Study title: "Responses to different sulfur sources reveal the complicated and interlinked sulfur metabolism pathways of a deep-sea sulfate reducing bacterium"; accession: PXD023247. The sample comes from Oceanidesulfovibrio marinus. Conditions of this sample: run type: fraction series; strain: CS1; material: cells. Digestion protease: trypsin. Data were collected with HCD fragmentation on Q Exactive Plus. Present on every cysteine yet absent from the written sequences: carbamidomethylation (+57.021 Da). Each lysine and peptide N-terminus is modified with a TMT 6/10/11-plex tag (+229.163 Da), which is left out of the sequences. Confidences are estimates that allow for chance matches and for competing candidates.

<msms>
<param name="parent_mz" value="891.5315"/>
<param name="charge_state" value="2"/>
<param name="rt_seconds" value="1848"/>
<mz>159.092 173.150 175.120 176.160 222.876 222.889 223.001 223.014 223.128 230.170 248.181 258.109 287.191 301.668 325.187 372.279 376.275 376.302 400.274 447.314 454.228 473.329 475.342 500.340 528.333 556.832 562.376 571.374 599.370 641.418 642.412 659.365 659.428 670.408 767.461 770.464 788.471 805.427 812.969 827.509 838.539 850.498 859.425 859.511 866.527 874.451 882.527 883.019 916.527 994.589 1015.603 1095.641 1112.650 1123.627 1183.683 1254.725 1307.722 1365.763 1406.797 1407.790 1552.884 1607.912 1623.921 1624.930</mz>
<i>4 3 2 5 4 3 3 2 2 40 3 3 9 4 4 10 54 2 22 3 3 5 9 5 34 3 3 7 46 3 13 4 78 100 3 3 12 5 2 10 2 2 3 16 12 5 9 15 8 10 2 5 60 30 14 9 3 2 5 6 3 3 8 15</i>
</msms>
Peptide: GLQAAPVQEPSVK
Estimated probability: 0.99
Modifications: only the fixed ones; Formula: C74[13C]8H138N18[15N]2O23; Calculated mass: 1781.0453 Da; Precursor mass error: +1.8 ppm; Cleavages seen: 12 of 12; Protein's organism: Oceanidesulfovibrio marinus; Precursor neutral mass: 1781.048 Da; Stretches of unproven order: none
Matched peaks:
- tag ion, 230.170
- internal QE, 258.109
- b(1), 287.191
- internal PVQ, 325.187
- a(2), 372.279
- y(1), 376.275
- b(2), 400.274
- internal PVQE, 454.228
- y(2), 475.342
- a(3), 500.340
- b(3), 528.333
- y(8)^2, 556.832
- y(3), 562.376
- a(4), 571.374
- b(4), 599.370
- y(4)-H2O, 641.418
- a(5), 642.412
- y(4), 659.428
- b(5), 670.408
- b(6), 767.461
- y(5)-H2O, 770.464
- y(5), 788.471
- a(7), 838.539
- b(7), 866.527
- precursor-H2O^2, 882.527
- precursor-NH3^2, 883.019
- y(6), 916.527
- b(8), 994.589
- y(7), 1015.603
- a(9), 1095.641
- y(8), 1112.650
- b(9), 1123.627
- y(9), 1183.683
- y(10), 1254.725
- b(11), 1307.722
- y(11)-NH3, 1365.763